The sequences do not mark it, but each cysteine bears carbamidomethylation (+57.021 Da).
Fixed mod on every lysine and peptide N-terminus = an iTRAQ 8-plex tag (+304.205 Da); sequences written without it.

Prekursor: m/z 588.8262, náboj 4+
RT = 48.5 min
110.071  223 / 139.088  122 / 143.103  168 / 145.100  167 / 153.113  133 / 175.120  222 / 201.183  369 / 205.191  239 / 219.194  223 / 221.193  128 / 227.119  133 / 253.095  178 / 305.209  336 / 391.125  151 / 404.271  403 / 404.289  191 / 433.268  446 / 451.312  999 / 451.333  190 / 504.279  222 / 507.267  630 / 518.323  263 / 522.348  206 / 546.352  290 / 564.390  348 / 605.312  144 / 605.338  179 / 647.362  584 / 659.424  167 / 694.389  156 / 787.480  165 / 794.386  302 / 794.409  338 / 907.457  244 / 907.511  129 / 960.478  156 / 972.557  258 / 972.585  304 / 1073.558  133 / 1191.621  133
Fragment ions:
305.209  whole tag
391.125  NEM(ox) internal
404.289  b1
451.312  y1
518.323  b2
647.362  b3
794.409  b4
1191.621  b9
Match: VNEM(ox)IIGGGMAFTFLK, probability 0.90
Modifications: oxidation on M4
Chemical formula: C93[13C]14H174N24[15N]2O28S2
Calculated monoisotopic mass: 2351.2843 Da
Matched intensity: 29%
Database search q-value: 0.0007
Precursor neutral mass: 2351.276 Da
Order not shown by the fragments: I5-G9, M10-L15

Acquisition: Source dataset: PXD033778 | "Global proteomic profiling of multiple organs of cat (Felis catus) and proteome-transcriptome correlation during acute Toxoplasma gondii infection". Origin (species): Felis catus. Proteins were proteolysed with trypsin. Instrument for these spectra: TripleTOF 5600.